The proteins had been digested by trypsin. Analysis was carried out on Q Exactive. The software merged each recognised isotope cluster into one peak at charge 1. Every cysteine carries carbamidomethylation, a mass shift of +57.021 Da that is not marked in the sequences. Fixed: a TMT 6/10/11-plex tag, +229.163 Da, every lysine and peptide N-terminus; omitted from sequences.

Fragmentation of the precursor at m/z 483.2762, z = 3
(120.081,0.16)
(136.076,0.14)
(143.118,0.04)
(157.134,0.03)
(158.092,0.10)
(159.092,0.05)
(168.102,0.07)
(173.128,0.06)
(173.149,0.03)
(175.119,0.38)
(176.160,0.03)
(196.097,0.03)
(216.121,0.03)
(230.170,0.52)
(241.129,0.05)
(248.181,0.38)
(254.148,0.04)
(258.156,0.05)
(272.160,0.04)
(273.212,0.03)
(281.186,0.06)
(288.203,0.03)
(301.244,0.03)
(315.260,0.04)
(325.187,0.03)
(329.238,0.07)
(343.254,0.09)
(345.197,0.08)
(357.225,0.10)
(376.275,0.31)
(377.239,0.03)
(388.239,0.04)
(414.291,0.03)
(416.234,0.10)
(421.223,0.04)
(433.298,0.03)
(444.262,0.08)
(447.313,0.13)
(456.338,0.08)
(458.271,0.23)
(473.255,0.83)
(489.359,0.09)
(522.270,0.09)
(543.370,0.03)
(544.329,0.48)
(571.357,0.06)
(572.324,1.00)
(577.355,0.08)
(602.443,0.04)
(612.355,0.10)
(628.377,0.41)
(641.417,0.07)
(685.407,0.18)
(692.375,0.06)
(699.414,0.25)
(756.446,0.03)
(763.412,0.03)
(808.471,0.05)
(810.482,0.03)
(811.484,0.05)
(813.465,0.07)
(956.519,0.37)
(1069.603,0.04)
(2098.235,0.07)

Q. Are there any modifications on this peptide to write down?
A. Yes - oxidation on M11.

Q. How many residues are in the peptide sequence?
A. It has 12 residues.

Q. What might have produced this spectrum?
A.
- DAGVIAGLTVM(+15.99)R: almost certain, 99%

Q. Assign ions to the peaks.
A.
572.324	b4
473.255	b3
230.170	whole tag
544.329	a4
628.377	y6-CH4SO
175.119	y1
699.414	y7-CH4SO
458.271	y4-CH4SO
685.407	b5
416.234	b2
158.092	y1-NH3
357.225	y3-CH4SO
522.270	y4
345.197	b1
813.465	b7
692.375	y6
571.357	y5-CH4SO
258.156	y2-CH4SO
421.223	y3
388.239	a2
254.148	int. GLT-H2O
272.160	int. GLT
756.446	b6
763.412	y7

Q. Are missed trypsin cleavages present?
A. No, none.

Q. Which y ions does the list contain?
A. y1, y3, y4, y6 and y7.

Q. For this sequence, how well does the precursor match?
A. Calc. m/z 483.2762, error 0.0 ppm.